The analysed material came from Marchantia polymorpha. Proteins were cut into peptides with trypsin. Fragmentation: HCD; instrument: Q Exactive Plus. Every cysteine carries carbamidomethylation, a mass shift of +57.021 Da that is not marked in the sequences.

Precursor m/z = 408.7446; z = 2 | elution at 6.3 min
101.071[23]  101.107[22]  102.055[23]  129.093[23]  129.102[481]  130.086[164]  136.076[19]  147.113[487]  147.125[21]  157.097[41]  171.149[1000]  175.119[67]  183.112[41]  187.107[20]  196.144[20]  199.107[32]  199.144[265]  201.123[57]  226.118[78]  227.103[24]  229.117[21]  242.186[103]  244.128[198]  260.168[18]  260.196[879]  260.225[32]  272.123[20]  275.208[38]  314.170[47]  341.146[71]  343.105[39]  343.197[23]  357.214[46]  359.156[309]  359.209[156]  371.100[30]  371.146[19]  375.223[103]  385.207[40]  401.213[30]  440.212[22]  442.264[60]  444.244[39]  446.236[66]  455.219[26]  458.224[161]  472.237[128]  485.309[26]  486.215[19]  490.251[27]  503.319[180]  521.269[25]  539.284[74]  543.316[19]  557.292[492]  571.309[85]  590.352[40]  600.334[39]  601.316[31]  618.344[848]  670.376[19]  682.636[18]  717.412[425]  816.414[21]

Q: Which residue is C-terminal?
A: The residue is lysine (K).

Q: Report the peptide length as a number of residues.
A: It contains 7 residues.

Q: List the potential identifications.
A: VVDKDIK (very strong)

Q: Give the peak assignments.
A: y1 at 147.113, y2 at 260.196, y3 at 375.223, y4 at 503.319, y5 at 618.344, y6 at 717.412, y6(2+) at 359.209, b2 at 199.144, b3 at 314.170, b4 at 442.264, b5 at 557.292, b6 at 670.376, y1-H2O at 129.102, y1-NH3 at 130.086, y2-H2O at 242.186, y3-H2O at 357.214, y4-H2O at 485.309, y5-H2O at 600.334, y5-NH3 at 601.316, b5-H2O at 539.284, a2 at 171.149, int(DI-CO) at 201.123, int(DI) at 229.117, int(DK) at 244.128, int(VDK) at 343.197, int(DKD) at 359.156, int(VDKD) at 458.224, int(DKDI) at 472.237, immonium K at 101.107

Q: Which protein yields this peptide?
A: HMG box domain-containing protein (AXG93_777s1140, A0A176VRX4), residues 23 to 29.

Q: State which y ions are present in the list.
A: y1, y2, y3, y4, y5 and y6.